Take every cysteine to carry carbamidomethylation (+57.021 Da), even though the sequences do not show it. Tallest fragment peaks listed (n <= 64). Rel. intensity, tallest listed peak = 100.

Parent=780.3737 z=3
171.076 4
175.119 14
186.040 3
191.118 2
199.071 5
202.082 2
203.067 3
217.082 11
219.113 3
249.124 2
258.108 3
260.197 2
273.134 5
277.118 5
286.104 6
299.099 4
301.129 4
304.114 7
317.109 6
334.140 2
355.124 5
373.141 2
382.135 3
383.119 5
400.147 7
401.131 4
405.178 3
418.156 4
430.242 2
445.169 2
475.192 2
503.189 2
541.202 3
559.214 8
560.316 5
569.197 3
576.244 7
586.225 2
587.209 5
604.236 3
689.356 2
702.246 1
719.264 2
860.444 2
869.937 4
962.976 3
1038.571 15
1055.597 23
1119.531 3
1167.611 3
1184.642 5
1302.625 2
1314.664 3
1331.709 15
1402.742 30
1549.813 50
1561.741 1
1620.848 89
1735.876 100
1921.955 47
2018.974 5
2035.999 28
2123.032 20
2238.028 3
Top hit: TN[Deamidated]SNWDAFAFEPIRESQVAR
Estimated confidence: high, 99%
Error: +0.6 ppm
Intensity explained: 89%
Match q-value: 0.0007
Source protein: Thiamine thiazole synthase (thi4, U6EAH4)
Organism: Verticillium dahliae
Fragment matches:
- 175.119: y1+
- 191.118: int AF-CO
- 199.071: b2-H2O+
- 202.082: int SN
- 203.067: int N[Deamidated]S
- 217.082: b2+
- 219.113: int AF
- 249.124: int FE-CO
- 273.134: int NW-CO
- 277.118: int FE
- 286.104: b3-H2O+
- 299.099: int N[Deamidated]SN-H2O
- 301.129: int NW
- 304.114: b3+
- 317.109: int N[Deamidated]SN
- 334.140: int DAF
- 400.147: b4-H2O+
- 401.131: b4-NH3+
- 405.178: int DAFA
- 418.156: b4+
- 503.189: int N[Deamidated]SNW
- 560.316: y5+
- 576.244: a5+
- 586.225: b5-H2O+
- 587.209: b5-NH3+
- 604.236: b5+
- 689.356: y6+
- 719.264: b6+
- 1038.571: y9-NH3+
- 1055.597: y9+
- 1119.531: y19++
- 1167.611: y10-NH3+
- 1184.642: y10+
- 1331.709: y11+
- 1402.742: y12+
- 1549.813: y13+
- 1620.848: y14+
- 1735.876: y15+
- 1921.955: y16+
- 2018.974: y17-NH3+
- 2035.999: y17+
- 2123.032: y18+

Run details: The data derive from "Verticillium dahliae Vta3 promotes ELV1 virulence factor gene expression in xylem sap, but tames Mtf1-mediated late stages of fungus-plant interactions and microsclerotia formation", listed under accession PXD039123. Sample organism: Verticillium dahliae JR2. Sample details: strain: JR2; material: mycelium; medium: potato dextrose medium; time: 5 days growth; extract: GFP-Trap pull-down eluate. Protease: trypsin. Tandem mass spectra were obtained on Q Exactive HF. Fragment m/z values are singly charged equivalents where a charge could be assigned, and as recorded otherwise.